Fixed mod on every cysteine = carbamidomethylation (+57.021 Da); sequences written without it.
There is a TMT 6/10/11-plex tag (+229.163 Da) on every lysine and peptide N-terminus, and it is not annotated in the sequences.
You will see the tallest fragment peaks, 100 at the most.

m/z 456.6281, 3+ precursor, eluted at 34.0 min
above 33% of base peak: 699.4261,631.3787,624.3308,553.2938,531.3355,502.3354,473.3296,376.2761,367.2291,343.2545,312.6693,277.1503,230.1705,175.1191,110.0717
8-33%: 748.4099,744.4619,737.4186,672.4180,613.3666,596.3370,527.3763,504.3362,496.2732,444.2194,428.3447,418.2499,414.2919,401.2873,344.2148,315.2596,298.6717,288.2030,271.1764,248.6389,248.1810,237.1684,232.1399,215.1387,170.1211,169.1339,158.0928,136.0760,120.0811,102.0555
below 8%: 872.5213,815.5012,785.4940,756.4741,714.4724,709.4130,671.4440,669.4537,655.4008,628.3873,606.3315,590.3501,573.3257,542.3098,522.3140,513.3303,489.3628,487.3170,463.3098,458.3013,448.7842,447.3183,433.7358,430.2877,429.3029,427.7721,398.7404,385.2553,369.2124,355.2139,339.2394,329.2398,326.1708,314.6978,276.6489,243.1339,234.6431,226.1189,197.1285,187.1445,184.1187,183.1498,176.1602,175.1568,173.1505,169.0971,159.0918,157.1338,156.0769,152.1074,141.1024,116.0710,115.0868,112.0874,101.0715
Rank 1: STLPAPVPK
P(correct): 99%
Modifications: only the fixed ones; Bonds covered: 6 of 8; Taxon: Rattus norvegicus
Peaks accounted for: 230.1705 whole tag | 237.1684 y2++ | 376.2761 y1 | 418.2499 b2 | 473.3296 y2 | 531.3355 b3 | 628.3873 b4 | 669.4537 y4 | 699.4261 b5
Probable co-eluting peptide: HEGALETLLR, charge 3, m/z 456.60; its peaks: 175.1191 y1 | 288.2030 y2 | 401.2873 y3 | 496.2732 b2 | 502.3354 y4 | 553.2938 b3 | 624.3308 b4 | 631.3787 y5 | 737.4186 b5 | 744.4619 y6 | 815.5012 y7 | 872.5213 y8

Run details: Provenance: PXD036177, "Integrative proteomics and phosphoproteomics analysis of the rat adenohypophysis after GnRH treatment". Organism(s): Rattus norvegicus. Conditions of this sample: material: adenohypophysis; multiplexed conditions: negative control and GnRH (gonadorelin) treated. Digestion enzyme: trypsin. The fragmentation method was HCD, and the measurements were made on Q Exactive HF.